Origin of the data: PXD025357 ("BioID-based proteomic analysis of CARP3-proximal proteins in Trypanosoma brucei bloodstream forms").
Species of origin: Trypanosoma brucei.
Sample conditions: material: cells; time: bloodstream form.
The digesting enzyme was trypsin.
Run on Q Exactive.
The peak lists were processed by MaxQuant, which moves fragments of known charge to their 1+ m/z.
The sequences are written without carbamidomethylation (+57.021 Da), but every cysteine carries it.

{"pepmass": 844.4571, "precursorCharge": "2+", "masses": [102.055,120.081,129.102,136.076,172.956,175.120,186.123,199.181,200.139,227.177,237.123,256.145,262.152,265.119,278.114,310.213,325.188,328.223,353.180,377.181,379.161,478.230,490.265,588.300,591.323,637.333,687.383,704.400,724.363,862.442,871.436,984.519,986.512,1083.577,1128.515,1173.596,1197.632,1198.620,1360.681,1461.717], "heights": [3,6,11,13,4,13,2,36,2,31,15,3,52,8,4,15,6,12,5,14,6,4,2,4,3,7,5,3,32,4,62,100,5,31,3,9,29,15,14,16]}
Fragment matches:
* 175.120 = y1
* 262.152 = y2
* 377.181 = y3
* 490.265 = y4
* 637.333 = y5
* 724.363 = y6
* 871.436 = y7
* 984.519 = y8
* 1083.577 = y9
* 1197.632 = y10
* 1360.681 = y11
* 227.177 = b2
* 328.223 = b3
* 704.400 = b6
* 310.213 = b3-H2O
* 588.300 = b5-NH3
* 199.181 = a2
* 237.123 = internal TY-CO
* 265.119 = internal TY
* 278.114 = internal YN
* 379.161 = internal TYN
* 478.230 = internal TYNV
* 120.081 = F immonium
* 136.076 = Y immonium
Sequence: LLTYNVLFSFLDSR (prob. 0.99)
Calculated monoisotopic mass: 1686.8981 Da
Error: +0.9 ppm
Cleavages seen: 12 of 13
Observed mass: 1686.900 Da
Residues whose order the peaks leave open: none